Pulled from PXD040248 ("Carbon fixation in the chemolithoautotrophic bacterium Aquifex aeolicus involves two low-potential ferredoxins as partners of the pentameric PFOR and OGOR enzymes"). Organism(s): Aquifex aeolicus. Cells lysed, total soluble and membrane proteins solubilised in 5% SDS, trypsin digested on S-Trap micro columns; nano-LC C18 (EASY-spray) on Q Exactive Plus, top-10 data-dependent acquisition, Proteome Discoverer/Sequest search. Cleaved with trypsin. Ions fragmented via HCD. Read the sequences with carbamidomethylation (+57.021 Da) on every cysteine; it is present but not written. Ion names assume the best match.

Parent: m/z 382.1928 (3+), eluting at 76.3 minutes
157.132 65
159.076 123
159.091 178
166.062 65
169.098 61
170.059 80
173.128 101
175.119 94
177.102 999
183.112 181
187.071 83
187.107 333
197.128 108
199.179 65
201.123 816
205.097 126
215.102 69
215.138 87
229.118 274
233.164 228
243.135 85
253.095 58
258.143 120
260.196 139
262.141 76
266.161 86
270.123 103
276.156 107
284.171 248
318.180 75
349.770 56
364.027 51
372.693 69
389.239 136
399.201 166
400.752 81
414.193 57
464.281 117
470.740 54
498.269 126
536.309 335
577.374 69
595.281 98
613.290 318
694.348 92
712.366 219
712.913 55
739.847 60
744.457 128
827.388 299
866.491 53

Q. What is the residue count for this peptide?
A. Its length is 10 residues.

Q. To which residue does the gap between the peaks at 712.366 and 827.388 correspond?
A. Here the gap is 115.022, a match for aspartate (D) with its residue mass of 115.027.

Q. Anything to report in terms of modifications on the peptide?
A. Yes (deamidation on N8).

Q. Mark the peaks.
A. 284.171 [y_2] | 399.201 [y_3] | 498.269 [y_4] | 613.290 [y_5] | 712.366 [y_6] | 827.388 [y_7] | 414.193 [y_7²⁺] | 470.740 [y_8²⁺] | 205.097 [b_2] | 318.180 [b_3] | 266.161 [y_2-H2O] | 595.281 [y_5-H2O] | 694.348 [y_6-H2O] | 177.102 [a_2]

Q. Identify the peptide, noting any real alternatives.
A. GFIDVDVN(+0.98)HK, 99%

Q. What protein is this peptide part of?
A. Uncharacterized protein aq_545 (aq_545, O66822), residues 301 to 310.

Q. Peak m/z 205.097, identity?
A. m/z: 205.097 | Ion: b_2 | Description: the first 2 residues (GF), charge 1+